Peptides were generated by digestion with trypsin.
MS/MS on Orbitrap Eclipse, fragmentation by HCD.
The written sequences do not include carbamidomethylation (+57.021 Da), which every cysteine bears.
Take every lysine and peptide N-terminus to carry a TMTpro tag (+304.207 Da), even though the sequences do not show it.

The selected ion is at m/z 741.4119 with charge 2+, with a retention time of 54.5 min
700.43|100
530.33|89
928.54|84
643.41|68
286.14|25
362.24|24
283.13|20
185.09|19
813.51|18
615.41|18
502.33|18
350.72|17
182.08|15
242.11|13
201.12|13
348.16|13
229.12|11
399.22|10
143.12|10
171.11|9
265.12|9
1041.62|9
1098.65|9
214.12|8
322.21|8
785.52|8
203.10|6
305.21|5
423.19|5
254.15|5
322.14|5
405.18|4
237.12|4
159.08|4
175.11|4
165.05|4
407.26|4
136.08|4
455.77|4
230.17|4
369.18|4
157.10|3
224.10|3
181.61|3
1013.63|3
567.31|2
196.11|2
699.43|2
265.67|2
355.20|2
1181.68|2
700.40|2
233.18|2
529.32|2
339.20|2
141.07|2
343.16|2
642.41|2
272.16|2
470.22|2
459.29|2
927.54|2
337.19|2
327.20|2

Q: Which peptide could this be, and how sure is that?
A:
  GPAIGIDLGTTY, 99%

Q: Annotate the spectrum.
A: 136.08 Imm-Y, 141.07 int GT-H2O, 143.12 int IG-CO, 159.08 int GT, 171.11 int IG, 175.11 int TT-CO, 182.08 y1, 185.09 int TT-H2O, 201.12 int ID-CO, 203.10 int TT, 229.12 int ID, 254.15 int LGT-H2O, 265.12 y2-H2O, 272.16 int LGT, 283.13 y2, 286.14 int GID, 305.21 tag ion, 339.20 int PAIG, 362.24 b1, 399.22 int IGID, 423.19 y4-H2O, 459.29 b2, 502.33 a3, 530.33 b3, 567.31 int PAIGID, 615.41 a4, 643.41 b4, 700.43 b5, 785.52 a6, 813.51 b6, 928.54 b7, 1013.63 a8, 1041.62 b8, 1098.65 b9, 1181.68 b10-H2O